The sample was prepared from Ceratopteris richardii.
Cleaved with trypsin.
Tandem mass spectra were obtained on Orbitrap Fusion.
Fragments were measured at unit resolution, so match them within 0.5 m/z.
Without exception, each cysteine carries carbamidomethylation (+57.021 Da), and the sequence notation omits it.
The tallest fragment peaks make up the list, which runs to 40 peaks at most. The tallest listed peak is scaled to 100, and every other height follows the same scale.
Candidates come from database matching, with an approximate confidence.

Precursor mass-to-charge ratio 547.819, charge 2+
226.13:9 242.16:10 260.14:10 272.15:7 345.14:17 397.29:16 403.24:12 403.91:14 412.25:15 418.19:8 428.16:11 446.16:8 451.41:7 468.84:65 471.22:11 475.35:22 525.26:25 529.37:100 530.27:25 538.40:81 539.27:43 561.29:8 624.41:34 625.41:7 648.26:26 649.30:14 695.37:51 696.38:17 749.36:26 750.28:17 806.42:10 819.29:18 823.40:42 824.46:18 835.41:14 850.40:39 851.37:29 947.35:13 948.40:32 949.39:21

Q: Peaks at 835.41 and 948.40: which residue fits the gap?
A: The gap equals 112.99 and corresponds to leucine or isoleucine (L/I), which has a residue mass of 113.08.

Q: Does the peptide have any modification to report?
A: None.

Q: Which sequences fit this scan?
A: SAIQAVQHIK
Probability: 99%

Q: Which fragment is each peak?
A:
y2	260.14
y3	397.29
y4	525.26
y5	624.41
y6	695.37
y7	823.40
y7(2+)	412.25
y8(2+)	468.84
b3	272.15
b5	471.22
b8	835.41
b8(2+)	418.19
b9	948.40
y2-H2O	242.16
y7-NH3	806.42
precursor-H2O(2+)	538.40
y5 isotope	625.41
y6 isotope	696.38
y7 isotope	824.46
b9 isotope	949.39

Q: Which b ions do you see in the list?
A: b3, b5, b8 and b9.

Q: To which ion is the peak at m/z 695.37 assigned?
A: That's y6 at m/z 695.37, in other words the last 6 residues (AVQHIK), charge 1+.